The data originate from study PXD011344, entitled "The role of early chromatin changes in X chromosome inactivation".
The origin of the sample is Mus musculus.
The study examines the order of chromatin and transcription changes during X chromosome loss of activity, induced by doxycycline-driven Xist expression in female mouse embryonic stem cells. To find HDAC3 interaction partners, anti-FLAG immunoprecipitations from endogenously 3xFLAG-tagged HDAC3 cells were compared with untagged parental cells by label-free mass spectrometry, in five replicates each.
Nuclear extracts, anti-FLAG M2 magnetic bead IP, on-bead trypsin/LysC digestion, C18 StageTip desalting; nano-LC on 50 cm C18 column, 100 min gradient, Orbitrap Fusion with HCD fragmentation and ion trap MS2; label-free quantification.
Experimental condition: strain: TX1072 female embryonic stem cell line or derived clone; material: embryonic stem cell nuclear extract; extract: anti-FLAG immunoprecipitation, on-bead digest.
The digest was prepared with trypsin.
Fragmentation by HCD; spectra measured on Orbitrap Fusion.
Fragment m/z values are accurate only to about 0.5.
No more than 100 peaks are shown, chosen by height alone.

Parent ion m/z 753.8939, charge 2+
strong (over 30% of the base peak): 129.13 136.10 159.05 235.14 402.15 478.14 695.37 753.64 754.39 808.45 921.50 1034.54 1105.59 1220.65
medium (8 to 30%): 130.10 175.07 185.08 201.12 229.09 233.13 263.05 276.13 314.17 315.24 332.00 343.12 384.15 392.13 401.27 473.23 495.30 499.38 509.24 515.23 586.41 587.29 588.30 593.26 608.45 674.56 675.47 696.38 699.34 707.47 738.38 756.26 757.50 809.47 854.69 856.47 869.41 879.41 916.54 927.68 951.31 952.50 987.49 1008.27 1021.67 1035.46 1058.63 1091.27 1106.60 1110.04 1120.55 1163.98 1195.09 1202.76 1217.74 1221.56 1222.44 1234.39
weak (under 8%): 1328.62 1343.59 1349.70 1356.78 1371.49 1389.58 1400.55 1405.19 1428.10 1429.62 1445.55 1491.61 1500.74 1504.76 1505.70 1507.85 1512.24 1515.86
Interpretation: SAKDALLLWCQMK (99%)
PTMs: none; Elemental formula: C67H111N17O18S2; Precursor mass error: -0.1 ppm
Identified fragments: 129.13 -> y1-H2O, 384.15 -> b4-H2O, 402.15 -> b4, 473.23 -> b5, 509.24 -> y4, 586.41 -> b6, 695.37 -> y5, 699.34 -> b7, 808.45 -> y6, 809.47 -> y6 M+1, 921.50 -> y7, 1034.54 -> y8, 1035.46 -> y8 M+1, 1105.59 -> y9, 1106.60 -> y9 M+1, 1220.65 -> y10, 1221.56 -> y10 M+1, 1343.59 -> b12-NH3